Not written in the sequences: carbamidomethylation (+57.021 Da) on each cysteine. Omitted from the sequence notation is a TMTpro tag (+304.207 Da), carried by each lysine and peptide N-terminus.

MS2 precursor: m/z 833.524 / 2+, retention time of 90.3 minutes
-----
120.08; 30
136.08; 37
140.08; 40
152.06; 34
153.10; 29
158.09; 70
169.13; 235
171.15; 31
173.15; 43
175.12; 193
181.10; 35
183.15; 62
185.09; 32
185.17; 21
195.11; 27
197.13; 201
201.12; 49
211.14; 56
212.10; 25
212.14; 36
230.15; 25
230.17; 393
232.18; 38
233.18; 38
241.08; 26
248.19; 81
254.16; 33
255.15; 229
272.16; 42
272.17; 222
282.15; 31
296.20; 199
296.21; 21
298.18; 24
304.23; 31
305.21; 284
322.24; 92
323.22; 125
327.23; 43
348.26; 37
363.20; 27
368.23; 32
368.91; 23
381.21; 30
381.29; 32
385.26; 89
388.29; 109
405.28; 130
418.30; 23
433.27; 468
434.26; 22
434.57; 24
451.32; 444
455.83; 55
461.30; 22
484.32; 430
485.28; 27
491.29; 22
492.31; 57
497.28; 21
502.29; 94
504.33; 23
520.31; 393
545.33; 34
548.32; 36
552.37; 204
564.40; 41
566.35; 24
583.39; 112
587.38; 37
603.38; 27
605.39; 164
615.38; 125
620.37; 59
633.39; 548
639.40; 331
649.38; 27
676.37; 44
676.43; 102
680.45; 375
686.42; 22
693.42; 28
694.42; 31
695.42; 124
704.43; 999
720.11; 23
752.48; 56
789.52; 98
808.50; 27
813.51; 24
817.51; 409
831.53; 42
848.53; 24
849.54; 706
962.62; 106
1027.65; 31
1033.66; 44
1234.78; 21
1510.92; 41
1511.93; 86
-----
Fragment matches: 451.32 = y1, 552.37 = y2, 639.40 = y3, 752.48 = y4, 849.54 = y5, 962.62 = y6, 1033.66 = y7, 433.27 = b1, 520.31 = b2, 633.39 = b3, 704.43 = b4, 817.51 = b5, 1027.65 = b7, 831.53 = y5-H2O, 502.29 = b2-H2O, 615.38 = b3-H2O, 686.42 = b4-H2O, 405.28 = a1, 492.31 = a2, 605.39 = a3, 676.43 = a4, 789.52 = a5, 183.15 = int(LP-CO), 201.12 = int(SL), 211.14 = int(LP), 272.16 = int(SLA), 298.18 = int(PLS), 305.21 = tag ion
Sequence: QSLALPLSTK
How sure: 0.99
Modified residues: only the fixed ones; Calculated monoisotopic mass: 1665.0322 Da; Matched intensity: 55%; Bond coverage: 9 of 9; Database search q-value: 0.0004; From protein: E3 ubiquitin-protein ligase UHRF1 (Uhrf1, Q8VDF2); Residues: 75-84; Measured neutral mass: 1665.033 Da; Residues whose order the peaks leave open: none

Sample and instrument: Sample: Mus musculus. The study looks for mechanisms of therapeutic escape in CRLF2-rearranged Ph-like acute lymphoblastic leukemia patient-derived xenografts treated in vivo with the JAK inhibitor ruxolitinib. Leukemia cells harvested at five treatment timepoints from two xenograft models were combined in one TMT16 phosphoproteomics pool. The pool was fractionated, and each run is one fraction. Conditions of this sample: run type: fraction series; material: leukemia cells from xenograft; health: CRLF2-rearranged Ph-like B-cell acute lymphoblastic leukemia; treatment: ruxolitinib in vivo; extract: TiO2 phosphopeptide enrichment; mixed channels: ruxolitinib 0, 3, 7, 28, 56 days in two xenograft models; fraction: 19. Proteolytic enzyme: trypsin. Mass spectrometer Q Exactive HF, fragmentation HCD.